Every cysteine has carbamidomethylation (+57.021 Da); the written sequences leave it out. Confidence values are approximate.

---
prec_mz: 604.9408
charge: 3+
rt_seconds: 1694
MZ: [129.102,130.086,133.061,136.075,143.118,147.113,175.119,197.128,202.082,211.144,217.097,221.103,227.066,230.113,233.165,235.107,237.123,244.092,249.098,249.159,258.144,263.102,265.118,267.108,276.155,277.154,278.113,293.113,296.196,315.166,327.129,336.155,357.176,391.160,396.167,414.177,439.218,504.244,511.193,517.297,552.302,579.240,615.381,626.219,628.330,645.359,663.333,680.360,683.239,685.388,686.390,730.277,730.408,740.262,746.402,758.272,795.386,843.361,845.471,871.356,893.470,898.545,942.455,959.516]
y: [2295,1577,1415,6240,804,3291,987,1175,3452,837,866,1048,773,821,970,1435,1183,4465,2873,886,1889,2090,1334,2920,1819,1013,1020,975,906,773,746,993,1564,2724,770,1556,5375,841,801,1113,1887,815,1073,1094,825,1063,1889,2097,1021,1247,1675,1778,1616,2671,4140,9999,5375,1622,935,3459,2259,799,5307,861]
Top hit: EHFDDGGIFDQIYEK
Match confidence: near certain
Close rivals: none
Chemical formula: C82H113N19O28 | Theoretical neutral mass: 1811.8002 Da | Backbone bonds with an ion: 10 of 14 | Organism: Acetivibrio thermocellus | Residues the ladder does not order: E1-H2, D4-G7
Labelled peaks: 758.272 b7, 136.075 imm(Y), 439.218 y3, 795.386 y6, 942.455 y7, 244.092 int DQ, 871.356 b8, 147.113 y1, 267.108 b2, 249.098 b2-H2O, 391.160 int FDQ, 740.262 b7-H2O, 129.102 y1-H2O, 680.360 y5, 263.102 int FD, 258.144 y2-H2O, 663.333 y5-NH3, 552.302 y4, 276.155 y2, 730.277 a7, 843.361 a8, 130.086 y1-NH3, 357.176 int DQI, 414.177 b3, 235.107 int FD-CO, 265.118 int YE-CO, 626.219 b5-H2O, 683.239 b6-H2O, 277.154 int IY, 293.113 int YE, 249.159 int IY-CO, 504.244 int IFDQ, 511.193 b4-H2O, 396.167 b3-H2O

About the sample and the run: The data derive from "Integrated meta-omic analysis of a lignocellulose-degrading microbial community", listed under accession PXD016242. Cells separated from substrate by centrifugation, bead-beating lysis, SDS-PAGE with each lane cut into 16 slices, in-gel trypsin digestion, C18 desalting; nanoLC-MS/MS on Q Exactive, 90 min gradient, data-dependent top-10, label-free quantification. Conditions of this sample: organism: SEM1b microbial consortium (Ruminiclostridium thermocellum, Coprothermobacter proteolyticus, Methanothermobacter thermautotrophicus and others); material: cells from culture; medium: spruce cellulose medium; time: 18 h. Enzymatic digestion was performed using trypsin. Fragmentation: HCD; instrument: Q Exactive.